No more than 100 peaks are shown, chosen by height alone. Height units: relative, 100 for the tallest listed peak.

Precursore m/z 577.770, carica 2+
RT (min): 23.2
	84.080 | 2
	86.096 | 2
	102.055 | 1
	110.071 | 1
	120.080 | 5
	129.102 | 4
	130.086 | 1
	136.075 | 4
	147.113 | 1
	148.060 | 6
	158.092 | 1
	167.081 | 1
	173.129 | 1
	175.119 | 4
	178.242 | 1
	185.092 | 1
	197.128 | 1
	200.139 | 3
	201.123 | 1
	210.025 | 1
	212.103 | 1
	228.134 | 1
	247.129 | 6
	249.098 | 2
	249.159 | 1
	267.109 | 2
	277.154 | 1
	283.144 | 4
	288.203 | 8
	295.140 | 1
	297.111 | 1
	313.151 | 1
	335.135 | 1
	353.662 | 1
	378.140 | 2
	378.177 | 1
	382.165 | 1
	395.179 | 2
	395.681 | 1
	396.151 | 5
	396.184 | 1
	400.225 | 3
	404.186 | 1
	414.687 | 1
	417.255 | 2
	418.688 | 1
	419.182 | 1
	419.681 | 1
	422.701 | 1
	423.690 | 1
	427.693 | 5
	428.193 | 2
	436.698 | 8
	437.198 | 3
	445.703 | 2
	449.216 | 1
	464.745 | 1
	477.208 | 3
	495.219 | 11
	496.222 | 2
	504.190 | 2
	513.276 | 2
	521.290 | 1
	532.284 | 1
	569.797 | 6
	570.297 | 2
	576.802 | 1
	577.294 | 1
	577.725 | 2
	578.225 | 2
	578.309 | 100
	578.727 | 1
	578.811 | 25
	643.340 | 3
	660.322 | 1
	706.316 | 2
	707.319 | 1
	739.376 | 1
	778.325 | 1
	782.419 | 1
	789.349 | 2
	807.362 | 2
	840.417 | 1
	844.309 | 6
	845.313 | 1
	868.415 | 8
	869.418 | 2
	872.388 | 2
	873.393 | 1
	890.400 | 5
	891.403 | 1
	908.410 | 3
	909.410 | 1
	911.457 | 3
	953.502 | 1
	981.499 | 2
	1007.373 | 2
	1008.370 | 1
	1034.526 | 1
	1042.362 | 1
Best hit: EHEVPNTTVE, 0.99
Elemental formula: C48H75N13O20
Explained intensity: 20%
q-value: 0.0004
Peptide ends: one end was not made by the enzyme
Residues the ladder does not order: E1-H2, P5-N6
Interpreted peaks: 495.219 b4, 148.060 y1, 247.129 y2, 890.400 b8-H2O, 396.151 b3, 477.208 b4-H2O, 908.410 b8, 378.140 b3-H2O, 706.316 b6, 445.703 b8-H2O 2+, 267.109 b2, 789.349 b7-H2O, 496.222 b4 isotope, 395.179 b7-H2O 2+, 249.098 b2-H2O, 807.362 b7, 891.403 b8-H2O isotope, 660.322 y6, 909.410 b8 isotope, 295.140 int. PNT-H2O, 707.319 b6 isotope, 404.186 b7 2+, 395.681 b7-H2O 2+ isotope, 313.151 int. PNT, 102.055 a1, 110.071 imm H, 353.662 b6 2+

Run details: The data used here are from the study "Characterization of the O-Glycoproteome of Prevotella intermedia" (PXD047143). Derived from Prevotella intermedia ATCC 25611 = DSM 20706. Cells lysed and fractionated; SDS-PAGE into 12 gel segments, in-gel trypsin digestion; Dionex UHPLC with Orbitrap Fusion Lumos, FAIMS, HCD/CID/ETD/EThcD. Conditions of this sample: strain: ATCC 25611. Protease used: trypsin. The peptide ions were fragmented by HCD; the mass spectrometer was Orbitrap Fusion Lumos.